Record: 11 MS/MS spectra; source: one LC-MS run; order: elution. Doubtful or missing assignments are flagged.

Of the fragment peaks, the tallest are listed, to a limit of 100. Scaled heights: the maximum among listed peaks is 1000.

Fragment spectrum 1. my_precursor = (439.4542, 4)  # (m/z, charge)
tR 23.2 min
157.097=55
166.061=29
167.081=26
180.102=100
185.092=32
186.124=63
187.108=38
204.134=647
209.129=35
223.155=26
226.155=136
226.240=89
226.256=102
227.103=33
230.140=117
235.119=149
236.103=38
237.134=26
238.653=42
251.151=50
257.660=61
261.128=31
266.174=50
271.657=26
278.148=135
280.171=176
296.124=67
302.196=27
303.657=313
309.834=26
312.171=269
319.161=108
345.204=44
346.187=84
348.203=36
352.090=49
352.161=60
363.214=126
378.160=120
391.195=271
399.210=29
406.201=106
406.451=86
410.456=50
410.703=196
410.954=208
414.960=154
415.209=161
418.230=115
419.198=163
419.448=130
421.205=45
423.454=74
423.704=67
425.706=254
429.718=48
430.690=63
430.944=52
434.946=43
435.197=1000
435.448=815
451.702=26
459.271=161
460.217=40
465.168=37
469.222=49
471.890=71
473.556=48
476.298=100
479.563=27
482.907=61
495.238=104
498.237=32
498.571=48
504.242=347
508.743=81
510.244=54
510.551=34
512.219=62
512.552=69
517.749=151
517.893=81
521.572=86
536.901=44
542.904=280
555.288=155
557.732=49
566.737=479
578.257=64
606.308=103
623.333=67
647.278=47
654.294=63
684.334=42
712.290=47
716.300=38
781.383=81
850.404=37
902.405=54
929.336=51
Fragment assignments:
mz,ion
204.134,y2
319.161,y3
418.230,y4
555.288,y5
278.148,y5++
684.334,y6
781.383,y7
391.195,y7++
566.737,y10++
378.160,y10+++
510.551,y13+++
542.904,y14+++
226.155,b2
363.214,b3
476.298,b4
238.653,b4++
623.333,b5
312.171,b5++
517.893,b13+++
536.901,b14+++
186.124,y2-H2O
187.108,y2-NH3
850.404,y8-H3PO4
425.706,y8-H3PO4++
469.222,y9-H3PO4++
517.749,y10-H3PO4++
557.732,y10-H2O++
209.129,b2-NH3
345.204,b3-H2O
346.187,b3-NH3
459.271,b4-NH3
230.140,b4-NH3++
606.308,b5-NH3
303.657,b5-NH3++
414.960,precursor-H3PO4++++
423.454,precursor-CH4SO++++
435.197,precursor-NH3++++
157.097,internal-PS-CO
167.081,internal-PS-H2O
185.092,internal-PS
223.155,internal-HL-CO
227.103,internal-PE
235.119,internal-PH
237.134,internal-HV
251.151,internal-HL
261.128,internal-LM(ox)
348.203,internal-PHL
352.090,internal-PSS(ph)
352.161,internal-HVD
495.238,internal-PHLM(ox)
578.257,internal-PEHVD
415.209,precursor-H3PO4++++ isotope
423.704,precursor-CH4SO++++ isotope
435.448,precursor-NH3++++ isotope
Plausible peptides:
1) KPHLM(ox)PSS(ph)PEHVDGK 0.98

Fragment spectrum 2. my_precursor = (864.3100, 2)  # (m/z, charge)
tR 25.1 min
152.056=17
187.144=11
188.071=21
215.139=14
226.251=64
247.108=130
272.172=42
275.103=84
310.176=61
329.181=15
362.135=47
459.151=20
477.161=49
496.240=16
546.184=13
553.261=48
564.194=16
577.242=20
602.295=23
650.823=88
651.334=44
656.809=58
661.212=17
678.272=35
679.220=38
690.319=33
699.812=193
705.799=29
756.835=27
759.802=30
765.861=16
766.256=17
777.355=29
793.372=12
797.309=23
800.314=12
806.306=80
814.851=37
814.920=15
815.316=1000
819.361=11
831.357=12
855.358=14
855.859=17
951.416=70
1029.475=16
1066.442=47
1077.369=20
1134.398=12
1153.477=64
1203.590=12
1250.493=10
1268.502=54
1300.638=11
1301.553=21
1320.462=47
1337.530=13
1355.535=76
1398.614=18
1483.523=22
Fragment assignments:
mz,ion
310.176,y2
496.240,y4
553.261,y5
690.319,y6
777.355,y7
951.416,y9
1066.442,y10
1153.477,y11
577.242,y11++
1268.502,y12
1355.535,y13
678.272,y13++
759.802,y14++
1250.493,y12-H2O
1337.530,y13-H2O
275.103,b2-H3PO4
362.135,b3-H3PO4
477.161,b4-H3PO4
564.194,b5-H3PO4
679.220,b6-H3PO4
766.256,b7-H3PO4
1077.369,b10-H3PO4
1134.398,b11-H3PO4
1320.462,b13-H3PO4
1483.523,b14-H3PO4
815.316,precursor-H3PO4++
Plausible peptides:
1) (ac)-S(ph)YSDSDSSSHGGEYK 0.99

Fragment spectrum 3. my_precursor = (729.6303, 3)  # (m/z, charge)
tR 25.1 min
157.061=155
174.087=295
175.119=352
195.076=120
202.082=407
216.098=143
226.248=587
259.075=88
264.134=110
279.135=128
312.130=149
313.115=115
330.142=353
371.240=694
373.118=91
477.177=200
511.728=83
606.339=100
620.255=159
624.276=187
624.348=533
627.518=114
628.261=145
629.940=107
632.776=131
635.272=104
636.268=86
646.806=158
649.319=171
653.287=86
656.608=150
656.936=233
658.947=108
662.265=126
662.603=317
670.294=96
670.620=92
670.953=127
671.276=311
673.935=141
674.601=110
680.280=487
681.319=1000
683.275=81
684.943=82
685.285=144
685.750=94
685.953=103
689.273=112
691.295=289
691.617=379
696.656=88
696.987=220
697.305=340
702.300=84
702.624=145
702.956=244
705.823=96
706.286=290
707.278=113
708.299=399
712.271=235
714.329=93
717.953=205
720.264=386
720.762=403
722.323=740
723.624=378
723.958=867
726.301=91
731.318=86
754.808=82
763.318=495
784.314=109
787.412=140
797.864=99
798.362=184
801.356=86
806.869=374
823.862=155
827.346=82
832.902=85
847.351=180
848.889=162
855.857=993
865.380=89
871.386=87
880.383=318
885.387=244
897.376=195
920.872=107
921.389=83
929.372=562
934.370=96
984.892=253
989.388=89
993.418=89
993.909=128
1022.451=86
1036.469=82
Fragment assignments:
mz,ion
175.119,y1
371.240,y3
722.323,y6
885.387,y7
1022.451,y8
511.728,y8++
632.776,y10++
763.318,y12++
827.346,y13++
855.857,y14++
929.372,y15++
662.603,y16+++
691.617,y17+++
202.082,b2
330.142,b3
477.177,b4
624.348,y6-H3PO4
787.412,y7-H3PO4
714.329,y12-H3PO4++
731.318,y12-CH4SO++
754.808,y12-NH3++
806.869,y14-H3PO4++
823.862,y14-CH4SO++
847.351,y14-NH3++
880.383,y15-H3PO4++
897.376,y15-CH4SO++
984.892,y16-NH3++
312.130,b3-H2O
313.115,b3-NH3
174.087,a2
708.299,precursor-CH4SO+++
723.624,precursor-H2O+++
723.958,precursor-NH3+++
216.098,internal-SQ
Plausible peptides:
1) NSQM(ox)GQNM(ox)NQHYPSS(ph)PVR 0.85
2) NSQM(ox)GQNM(ox)NQHYPS(ph)SPVR 0.10

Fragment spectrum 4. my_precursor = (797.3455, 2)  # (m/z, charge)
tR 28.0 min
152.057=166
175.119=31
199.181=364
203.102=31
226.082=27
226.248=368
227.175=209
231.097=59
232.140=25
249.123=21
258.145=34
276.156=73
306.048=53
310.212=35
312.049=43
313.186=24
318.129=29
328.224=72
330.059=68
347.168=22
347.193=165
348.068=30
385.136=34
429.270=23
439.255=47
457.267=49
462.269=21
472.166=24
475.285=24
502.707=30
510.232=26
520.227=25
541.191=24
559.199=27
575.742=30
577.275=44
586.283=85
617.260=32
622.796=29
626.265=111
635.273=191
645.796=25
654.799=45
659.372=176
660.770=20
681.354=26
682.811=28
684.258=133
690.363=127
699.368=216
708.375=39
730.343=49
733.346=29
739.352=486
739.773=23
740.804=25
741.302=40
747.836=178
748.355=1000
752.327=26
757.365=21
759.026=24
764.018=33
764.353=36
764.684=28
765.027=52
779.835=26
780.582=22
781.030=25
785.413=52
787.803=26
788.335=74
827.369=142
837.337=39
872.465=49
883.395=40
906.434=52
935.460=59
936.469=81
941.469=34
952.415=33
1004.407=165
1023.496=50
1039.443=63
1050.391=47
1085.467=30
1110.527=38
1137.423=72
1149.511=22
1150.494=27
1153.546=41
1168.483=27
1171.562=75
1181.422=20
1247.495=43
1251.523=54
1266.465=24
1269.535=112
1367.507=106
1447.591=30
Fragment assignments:
mz,ion
276.156,y2
347.193,y3
475.285,y4
659.372,y6
883.395,y8
1050.391,y9
1137.423,y10
1266.465,y11
1367.507,y12
684.258,y12++
740.804,y13++
227.175,b2
328.224,b3
457.267,b4
1247.495,b11
258.145,y2-H2O
785.413,y8-H3PO4
952.415,y9-H3PO4
1039.443,y10-H3PO4
520.227,y10-H3PO4++
1168.483,y11-H3PO4
1269.535,y12-H3PO4
635.273,y12-H3PO4++
310.212,b3-H2O
439.255,b4-H2O
837.337,b8-H3PO4
1149.511,b11-H3PO4
199.181,a2
429.270,a4
748.355,precursor-H3PO4++
788.335,precursor-H2O++
203.102,internal-TE-CO
231.097,internal-TE
313.186,internal-PSK
318.129,internal-TES
741.302,y13++ isotope
Plausible peptides:
1) LITESS(ph)GS(ph)PSKAEK 0.95

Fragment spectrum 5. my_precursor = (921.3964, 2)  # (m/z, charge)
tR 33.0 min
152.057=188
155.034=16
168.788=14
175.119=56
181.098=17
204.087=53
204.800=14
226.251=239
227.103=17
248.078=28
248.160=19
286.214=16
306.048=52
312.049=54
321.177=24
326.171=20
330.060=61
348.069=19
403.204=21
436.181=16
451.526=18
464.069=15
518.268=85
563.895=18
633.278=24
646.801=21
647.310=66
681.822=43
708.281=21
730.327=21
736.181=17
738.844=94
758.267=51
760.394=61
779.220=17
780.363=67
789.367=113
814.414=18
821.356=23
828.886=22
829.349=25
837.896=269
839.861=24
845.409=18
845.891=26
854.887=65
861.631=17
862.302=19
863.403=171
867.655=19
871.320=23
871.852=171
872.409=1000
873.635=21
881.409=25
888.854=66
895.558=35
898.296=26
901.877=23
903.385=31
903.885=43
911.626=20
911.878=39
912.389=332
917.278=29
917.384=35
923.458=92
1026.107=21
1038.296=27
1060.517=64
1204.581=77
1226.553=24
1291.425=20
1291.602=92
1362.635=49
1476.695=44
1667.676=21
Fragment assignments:
mz,ion
175.119,y1
518.268,y6
647.310,y7
760.394,y8
923.458,y9
1060.517,y10
1291.602,y13
1362.635,y14
681.822,y14++
738.844,y15++
789.367,y16++
837.896,y17++
1667.676,b17
730.327,y15-NH3++
780.363,y16-H2O++
828.886,y17-H2O++
821.356,b9-H3PO4
1226.553,b12-H3PO4
872.409,precursor-H3PO4++
912.389,precursor-H2O++
Plausible peptides:
1) S(ph)PTNASGSHYLEGGSAAR 0.95

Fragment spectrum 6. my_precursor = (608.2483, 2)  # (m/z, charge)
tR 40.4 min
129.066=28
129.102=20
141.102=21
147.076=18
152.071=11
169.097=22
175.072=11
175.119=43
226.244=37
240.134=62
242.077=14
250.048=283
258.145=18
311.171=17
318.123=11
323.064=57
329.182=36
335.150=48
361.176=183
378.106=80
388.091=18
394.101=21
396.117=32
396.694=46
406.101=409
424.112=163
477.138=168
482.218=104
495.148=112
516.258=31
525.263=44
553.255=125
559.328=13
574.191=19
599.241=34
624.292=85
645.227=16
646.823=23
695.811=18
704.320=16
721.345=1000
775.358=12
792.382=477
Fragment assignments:
mz,ion
175.119,y1
335.150,y2
721.345,y5
361.176,y5++
495.148,b4
318.123,y2-NH3
704.320,y5-NH3
477.138,b4-H2O
599.241,precursor-H2O++
Plausible peptides:
1) T(ph)PSESWLC(cam)R 0.70
2) TPS(ph)ESWLC(cam)R 0.10
3) other 0.20

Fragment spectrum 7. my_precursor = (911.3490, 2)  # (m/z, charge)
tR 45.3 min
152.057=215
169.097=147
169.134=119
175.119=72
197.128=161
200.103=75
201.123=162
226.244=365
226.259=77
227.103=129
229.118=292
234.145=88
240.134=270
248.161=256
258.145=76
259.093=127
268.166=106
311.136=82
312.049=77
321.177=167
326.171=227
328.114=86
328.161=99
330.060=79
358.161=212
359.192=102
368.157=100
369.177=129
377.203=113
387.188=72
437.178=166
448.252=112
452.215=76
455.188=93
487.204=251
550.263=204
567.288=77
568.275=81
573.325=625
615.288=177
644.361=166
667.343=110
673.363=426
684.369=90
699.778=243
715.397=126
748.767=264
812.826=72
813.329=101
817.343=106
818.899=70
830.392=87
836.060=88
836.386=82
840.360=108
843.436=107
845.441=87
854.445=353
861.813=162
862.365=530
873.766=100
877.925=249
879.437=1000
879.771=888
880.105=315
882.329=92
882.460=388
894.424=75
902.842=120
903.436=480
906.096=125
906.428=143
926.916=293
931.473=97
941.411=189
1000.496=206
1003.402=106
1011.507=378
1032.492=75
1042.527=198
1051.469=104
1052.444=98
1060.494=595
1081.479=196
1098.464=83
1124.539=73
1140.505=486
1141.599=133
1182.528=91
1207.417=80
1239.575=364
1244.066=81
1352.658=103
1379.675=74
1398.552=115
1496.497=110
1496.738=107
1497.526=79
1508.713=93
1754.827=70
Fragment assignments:
mz,ion
234.145,y2
321.177,y3
452.215,y4
817.343,y7
1003.402,y9
748.767,y13++
861.813,y15++
197.128,b2
326.171,b3
1207.417,b11
1398.552,y13-H3PO4
699.778,y13-H3PO4++
812.826,y15-H3PO4++
169.134,a2
862.365,precursor-H3PO4++
902.842,precursor-NH3++
813.329,y15-H3PO4++ isotope
Plausible peptides:
1) VPEPNS(ph)DGESDYMSSK 0.99

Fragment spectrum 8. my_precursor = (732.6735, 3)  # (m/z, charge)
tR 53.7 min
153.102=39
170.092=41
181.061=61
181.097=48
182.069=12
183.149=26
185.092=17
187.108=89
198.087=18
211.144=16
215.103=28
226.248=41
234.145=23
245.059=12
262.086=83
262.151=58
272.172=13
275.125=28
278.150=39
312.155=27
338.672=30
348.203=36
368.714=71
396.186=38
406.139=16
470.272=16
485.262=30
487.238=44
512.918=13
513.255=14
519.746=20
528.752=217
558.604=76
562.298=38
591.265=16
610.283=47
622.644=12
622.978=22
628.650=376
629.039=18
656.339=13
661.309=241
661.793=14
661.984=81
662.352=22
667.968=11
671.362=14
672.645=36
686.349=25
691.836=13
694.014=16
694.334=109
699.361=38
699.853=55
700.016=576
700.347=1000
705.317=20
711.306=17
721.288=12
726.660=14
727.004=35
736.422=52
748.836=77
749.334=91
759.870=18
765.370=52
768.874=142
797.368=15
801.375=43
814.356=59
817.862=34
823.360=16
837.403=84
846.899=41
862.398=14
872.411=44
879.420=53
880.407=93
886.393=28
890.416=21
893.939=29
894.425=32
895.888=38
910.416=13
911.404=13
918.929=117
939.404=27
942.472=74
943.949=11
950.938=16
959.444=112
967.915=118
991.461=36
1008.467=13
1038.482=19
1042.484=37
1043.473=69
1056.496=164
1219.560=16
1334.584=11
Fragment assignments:
mz,ion
262.151,y2
338.672,y5++
396.186,y6++
749.334,y12++
817.862,y13++
886.393,y14++
991.461,y16++
661.309,y16+++
694.334,y17+++
215.103,b2
312.155,b3
562.298,b5
699.361,b6
487.238,y8-H3PO4++
700.347,y12-H3PO4++
768.874,y13-H3PO4++
837.403,y14-H3PO4++
893.939,y15-H3PO4++
942.472,y16-H3PO4++
187.108,a2
671.362,a6
700.016,precursor-H3PO4+++
727.004,precursor-NH3+++
183.149,internal-PI-CO
211.144,internal-PI
275.125,internal-HH
348.203,internal-PIH
485.262,internal-PIHH
Plausible peptides:
1) DVPIHHPLSELS(ph)DREESR 0.95

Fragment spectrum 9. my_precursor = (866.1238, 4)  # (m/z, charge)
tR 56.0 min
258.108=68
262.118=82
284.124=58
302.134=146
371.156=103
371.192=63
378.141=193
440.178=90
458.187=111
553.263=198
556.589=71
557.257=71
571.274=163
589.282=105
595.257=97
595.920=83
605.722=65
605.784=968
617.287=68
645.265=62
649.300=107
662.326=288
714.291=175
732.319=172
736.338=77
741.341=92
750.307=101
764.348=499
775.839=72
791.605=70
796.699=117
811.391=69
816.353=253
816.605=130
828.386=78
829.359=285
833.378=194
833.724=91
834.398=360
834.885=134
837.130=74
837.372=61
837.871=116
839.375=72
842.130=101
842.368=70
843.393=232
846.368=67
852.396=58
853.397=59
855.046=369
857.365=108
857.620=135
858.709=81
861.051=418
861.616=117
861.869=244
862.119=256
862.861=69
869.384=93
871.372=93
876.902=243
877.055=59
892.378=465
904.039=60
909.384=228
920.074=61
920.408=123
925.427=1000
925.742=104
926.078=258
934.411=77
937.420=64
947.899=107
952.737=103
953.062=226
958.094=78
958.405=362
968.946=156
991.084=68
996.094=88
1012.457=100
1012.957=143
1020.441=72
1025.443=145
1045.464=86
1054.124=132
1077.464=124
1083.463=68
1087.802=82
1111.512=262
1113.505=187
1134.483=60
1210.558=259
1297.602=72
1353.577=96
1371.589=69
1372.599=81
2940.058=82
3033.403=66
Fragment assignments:
mz,ion
662.326,y5
892.378,y14++
595.257,y14+++
1020.441,y16++
1077.464,y17++
1134.483,y18++
842.368,y20+++
871.372,y21+++
909.384,y22+++
958.405,y23+++
996.094,y24+++
1054.124,y26+++
1087.802,y27+++
302.134,b3
589.282,b6
736.338,b7
937.420,b9
843.393,y14-H3PO4++
947.899,y15-NH3++
1045.464,y17-CH4SO++
284.124,b3-H2O
371.156,b4-H2O
458.187,b5-H2O
571.274,b6-H2O
833.378,b8-NH3
920.408,b9-NH3
861.616,precursor-H2O++++
861.869,precursor-NH3++++
862.119,precursor-NH3++++ isotope
Plausible peptides:
1) AETSSLFNSEQNNQQPQTHS(ph)SM(ox)EKPQFDR 0.30
2) AETSSLFNSEQNNQQPQT(ph)HSSM(ox)EKPQFDR 0.30
3) AETSSLFNSEQNNQQPQTHSS(ph)M(ox)EKPQFDR 0.25

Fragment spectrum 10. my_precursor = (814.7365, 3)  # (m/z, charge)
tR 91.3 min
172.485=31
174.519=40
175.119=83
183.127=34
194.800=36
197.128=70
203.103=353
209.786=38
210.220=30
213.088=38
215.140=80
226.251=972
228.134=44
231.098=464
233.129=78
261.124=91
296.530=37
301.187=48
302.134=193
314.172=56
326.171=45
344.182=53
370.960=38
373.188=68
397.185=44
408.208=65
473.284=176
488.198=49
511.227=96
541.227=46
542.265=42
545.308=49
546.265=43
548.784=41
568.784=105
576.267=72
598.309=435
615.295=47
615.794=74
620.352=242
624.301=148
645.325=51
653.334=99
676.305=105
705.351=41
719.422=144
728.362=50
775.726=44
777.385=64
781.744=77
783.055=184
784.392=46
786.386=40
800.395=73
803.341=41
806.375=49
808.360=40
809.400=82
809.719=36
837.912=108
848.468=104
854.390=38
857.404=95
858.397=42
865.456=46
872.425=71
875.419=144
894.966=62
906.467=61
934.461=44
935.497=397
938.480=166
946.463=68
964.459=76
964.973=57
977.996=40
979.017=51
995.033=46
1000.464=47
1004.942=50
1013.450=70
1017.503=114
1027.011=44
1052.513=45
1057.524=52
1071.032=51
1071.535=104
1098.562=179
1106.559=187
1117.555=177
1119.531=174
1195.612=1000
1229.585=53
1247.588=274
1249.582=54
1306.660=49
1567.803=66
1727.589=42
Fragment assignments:
mz,ion
175.119,y1
473.284,y4
620.352,y5
719.422,y6
848.468,y7
935.497,y8
1098.562,y9
1195.612,y10
598.309,y10++
1567.803,y13
784.392,y13++
977.996,y17++
1071.032,y19++
1106.559,y20++
231.098,b2
302.134,b3
488.198,b5
875.419,b9
1119.531,b11
1247.588,b12
624.301,b12++
1306.660,y11-NH3
653.334,y11-H2O++
1027.011,y18-NH3++
213.088,b2-H2O
541.227,b6-H2O
857.404,b9-H2O
1229.585,b12-H2O
615.295,b12-H2O++
615.794,b12-NH3++
203.103,a2
233.129,internal-PY-CO
261.124,internal-PY
373.188,internal-PFQ
576.267,internal-PYSEV
1071.535,y19++ isotope
Plausible peptides:
1) TEAADAKSTPFQPYSEVFGIQR 0.99

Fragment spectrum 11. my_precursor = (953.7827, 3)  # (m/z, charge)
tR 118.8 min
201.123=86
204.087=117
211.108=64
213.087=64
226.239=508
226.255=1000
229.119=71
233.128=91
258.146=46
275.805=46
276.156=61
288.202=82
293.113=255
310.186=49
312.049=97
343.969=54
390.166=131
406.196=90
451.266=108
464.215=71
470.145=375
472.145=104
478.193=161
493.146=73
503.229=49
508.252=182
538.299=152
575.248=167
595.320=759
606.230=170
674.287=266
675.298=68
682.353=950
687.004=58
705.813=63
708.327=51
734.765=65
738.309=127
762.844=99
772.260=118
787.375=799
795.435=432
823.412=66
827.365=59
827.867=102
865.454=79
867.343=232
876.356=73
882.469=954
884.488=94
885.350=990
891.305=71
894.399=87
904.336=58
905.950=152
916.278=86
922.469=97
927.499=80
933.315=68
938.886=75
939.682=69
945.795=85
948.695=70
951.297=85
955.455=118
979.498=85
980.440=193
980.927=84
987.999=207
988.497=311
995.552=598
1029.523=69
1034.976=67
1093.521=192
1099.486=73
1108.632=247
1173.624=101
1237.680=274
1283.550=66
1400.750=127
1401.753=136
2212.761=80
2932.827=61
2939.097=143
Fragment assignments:
mz,ion
288.202,y2
451.266,y3
538.299,y4
595.320,y5
682.353,y6
795.435,y7
882.469,y8
995.552,y9
1108.632,y10
1237.680,y11
1400.750,y12
987.999,y17++
772.260,b8
885.350,b9
503.229,b6-H3PO4
674.287,b8-H3PO4
787.375,b9-H3PO4
867.343,b9-H2O
201.123,internal-LS
258.146,internal-LSG
293.113,internal-YE
390.166,internal-PYE
406.196,internal-YEI
478.193,internal-YEGQ
493.146,internal-PS(ph)GGN
575.248,internal-PYEGQ
606.230,internal-PS(ph)GGNL
738.309,internal-PYEGQY
988.497,y17++ isotope
1401.753,y12 isotope
Plausible peptides:
1) (pyro)-QPAPS(ph)GGNLPYEGQYEILSLSGSYIR 0.99

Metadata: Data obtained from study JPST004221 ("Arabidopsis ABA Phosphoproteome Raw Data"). Sampled organism(s): Arabidopsis thaliana. Sample conditions: strain: Col-0; genotype: wild type; material: shoot; treatment: abscisic acid (ABA); dose: 50 µM; time: 90 min; extract: phosphopeptide enrichment (HAMMOC). Proteins were proteolysed with trypsin. Acquired on Q Exactive with HCD.